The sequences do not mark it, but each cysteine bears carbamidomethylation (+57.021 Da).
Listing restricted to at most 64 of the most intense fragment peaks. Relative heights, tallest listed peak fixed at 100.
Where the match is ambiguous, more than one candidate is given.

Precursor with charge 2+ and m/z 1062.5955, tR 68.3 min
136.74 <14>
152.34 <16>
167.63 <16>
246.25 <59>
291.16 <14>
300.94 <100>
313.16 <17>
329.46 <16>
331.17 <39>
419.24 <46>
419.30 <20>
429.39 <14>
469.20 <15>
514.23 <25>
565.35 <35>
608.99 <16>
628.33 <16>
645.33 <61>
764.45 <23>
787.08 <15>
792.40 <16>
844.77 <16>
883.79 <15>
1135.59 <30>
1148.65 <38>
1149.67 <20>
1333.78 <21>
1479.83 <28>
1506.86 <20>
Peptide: (carb)-TSVSNIFAIGDIVAGAPLAHK
Estimated probability: 40%
Other contenders: none found
Measured neutral mass: 2123.176 Da
Peak labels:
136.74 <14> (unassigned)
152.34 <16> (unassigned)
167.63 <16> (unassigned)
246.25 <59> (unassigned)
291.16 <14> (unassigned)
300.94 <100> (unassigned)
313.16 <17> (b3-H2O)
329.46 <16> (unassigned)
331.17 <39> (b3)
419.24 <46> (unassigned)
419.30 <20> (unassigned)
429.39 <14> (unassigned)
469.20 <15> (unassigned)
514.23 <25> (b5-H2O)
565.35 <35> (y5)
608.99 <16> (unassigned)
628.33 <16> (unassigned)
645.33 <61> (b6)
764.45 <23> (y8)
787.08 <15> (unassigned)
792.40 <16> (b7)
844.77 <16> (unassigned)
883.79 <15> (unassigned)
1135.59 <30> (unassigned)
1148.65 <38> (y12)
1149.67 <20> (unassigned)
1333.78 <21> (unassigned)
1479.83 <28> (unassigned)
1506.86 <20> (unassigned)

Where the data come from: Experimental condition: material: bacterial cells; medium: meat simulation medium; time: exponential growth phase. Proteins were cut into peptides with trypsin. MS/MS on Q Exactive HF-X, fragmentation by HCD.